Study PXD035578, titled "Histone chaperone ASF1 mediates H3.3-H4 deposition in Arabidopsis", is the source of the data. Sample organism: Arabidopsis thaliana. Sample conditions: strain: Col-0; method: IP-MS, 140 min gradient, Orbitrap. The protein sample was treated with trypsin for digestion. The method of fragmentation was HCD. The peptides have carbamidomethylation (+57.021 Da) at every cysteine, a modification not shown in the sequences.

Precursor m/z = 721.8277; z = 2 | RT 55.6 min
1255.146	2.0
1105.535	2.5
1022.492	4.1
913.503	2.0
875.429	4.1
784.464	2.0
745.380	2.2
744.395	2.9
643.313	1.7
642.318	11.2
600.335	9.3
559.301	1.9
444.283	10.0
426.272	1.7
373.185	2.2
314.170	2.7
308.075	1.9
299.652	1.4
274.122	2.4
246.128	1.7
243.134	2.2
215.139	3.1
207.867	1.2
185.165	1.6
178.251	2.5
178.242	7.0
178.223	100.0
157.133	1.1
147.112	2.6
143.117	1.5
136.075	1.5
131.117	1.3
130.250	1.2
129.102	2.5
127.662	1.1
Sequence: ICM(+15.99)FMANDPTVK (secure, 99%)
Formula: C61H99N15O19S3; Theoretical neutral mass: 1441.6404 Da; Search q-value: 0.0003; Residues the ladder does not order: I1-C2, A6-N7, P9-V11
Fragment annotation:
147.11: y_1
444.28: y_4
559.30: y_5
744.40: y_7
875.43: y_8
1022.49: y_9
274.12: b_2
129.10: y_1-H2O
426.27: y_4-H2O
1105.54: y_10-CH4SO
246.13: a_2